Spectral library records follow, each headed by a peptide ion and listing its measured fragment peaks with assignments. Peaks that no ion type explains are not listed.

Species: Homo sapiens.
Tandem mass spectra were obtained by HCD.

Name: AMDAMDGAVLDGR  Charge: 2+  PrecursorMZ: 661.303
101.072  323 internal-GA-CO
104.054  215 Imm-M
129.067  98 internal-GA
143.119  100 internal-AV-CO
158.094  83 y1-NH3
159.078  91 internal-DA-CO
171.114  88 internal-AV
175.091  584 a2
175.120  540 y1
187.072  99 internal-DA
203.086  344 b2
228.136  79 internal-GAV
232.142  740 y2
318.114  999 b3
330.143  204 y3-NH3
347.170  98 y3
389.152  287 b4
460.251  207 y4
559.325  337 y5
630.356  90 y6
687.382  772 y7
802.409  963 y8
933.450  711 y9
1004.482  288 y10
1119.516  558 y11
Estimated confidence: 0.99